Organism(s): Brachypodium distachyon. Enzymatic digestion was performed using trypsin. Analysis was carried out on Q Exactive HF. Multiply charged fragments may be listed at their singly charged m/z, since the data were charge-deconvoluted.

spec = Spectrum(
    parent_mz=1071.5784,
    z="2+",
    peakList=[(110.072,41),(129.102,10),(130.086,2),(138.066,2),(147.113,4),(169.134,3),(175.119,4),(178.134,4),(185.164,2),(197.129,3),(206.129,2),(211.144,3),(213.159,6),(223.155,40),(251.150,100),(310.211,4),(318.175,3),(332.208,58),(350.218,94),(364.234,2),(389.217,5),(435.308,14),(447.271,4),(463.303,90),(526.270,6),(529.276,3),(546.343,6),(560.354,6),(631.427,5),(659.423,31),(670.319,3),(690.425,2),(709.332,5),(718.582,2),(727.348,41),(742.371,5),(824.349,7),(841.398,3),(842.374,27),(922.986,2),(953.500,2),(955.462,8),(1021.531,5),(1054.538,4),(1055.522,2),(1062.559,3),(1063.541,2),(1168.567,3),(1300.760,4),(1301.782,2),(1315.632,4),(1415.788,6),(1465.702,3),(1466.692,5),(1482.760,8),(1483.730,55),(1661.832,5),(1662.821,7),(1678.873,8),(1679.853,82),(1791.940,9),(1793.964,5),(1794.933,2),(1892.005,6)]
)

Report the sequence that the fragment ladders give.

In neutral form, the 2+ precursor at m/z 1071.5784 has a mass of 2141.142 Da.

y series, read from the C-terminus, starting from water plus a proton (19.018):
y1 147.113: +128.095 = K
y3 318.175: +171.062 = perhaps G + N (order unknown)
y4 389.217: +71.042 = A
y5 526.270: +137.053 = H
y7 670.319: +144.049 = perhaps G + S (order unknown)
y8 727.348: +57.029 = G
y9 842.374: +115.026 = possibly D
y10 955.462: +113.088 = L/I
y11 1054.538: +99.076 = V
y12 1168.567: +114.029 = N
y13 1315.632: +147.065 = F
y15 1483.730: +168.098 = perhaps A + P (order unknown)
y17 1679.853: +196.123 = perhaps P + V (order unknown)
y19 1892.005: +212.152 = perhaps L/I + V (order unknown)
Mass difference, last y ion to MH+: 250.14 = perhaps H + L/I (order unknown)

With a proton (1.007) as the starting point, the b ladder from the N-terminus reads:
b2 251.150: +250.143 = perhaps H + L/I (order unknown)
b3 350.218: +99.068 = V
b4 463.303: +113.085 = L/I
b5 560.354: +97.051 = P
b6 659.423: +99.069 = V
b? 1300.760: +641.337 = residues left unassigned
b? 1415.788: +115.028 = possibly D

Partial sequence: <250.143>VLPV<168.098>FNVL<115.028>G<144.049>HA<171.062>K. L is written for L/I.

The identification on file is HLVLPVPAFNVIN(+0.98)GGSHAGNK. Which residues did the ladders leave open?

250.143 Da is HL, whose residues add up to 250.143.
168.098 Da is PA, whose residues add up to 168.090.
115.028 Da is N(+0.98), whose residues add up to 115.027.
144.049 Da is GS, whose residues add up to 144.053.
171.062 Da is GN, whose residues add up to 171.064.
Calculated mass 2141.138 Da; observed 2141.142 Da.

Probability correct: 0.99
Fragment ions: 110.072: imm(H); 129.102: y1-H2O; 130.086: y1-NH3; 147.113: y1; 169.134: internal PV-CO; 185.164: internal LV-CO; 197.129: internal PV; 211.144: internal LP; 213.159: internal LV; 223.155: a2; 251.150: b2; 310.211: internal VLP; 318.175: y3; 332.208: b3-H2O; 350.218: b3; 389.217: y4; 435.308: a4; 463.303: b4; 526.270: y5; 529.276: internal PAFNV; 560.354: b5; 631.427: a6; 659.423: b6; 670.319: y7; 709.332: y8-H2O; 727.348: y8; 742.371: y15++; 842.374: y9; 955.462: y10; 1054.538: y11; 1062.559: precursor-H2O++; 1168.567: y12; 1300.760: b12; 1315.632: y13; 1415.788: b13; 1465.702: y15-H2O; 1466.692: y15-NH3; 1483.730: y15; 1661.832: y17-H2O; 1662.821: y17-NH3; 1679.853: y17; 1892.005: y19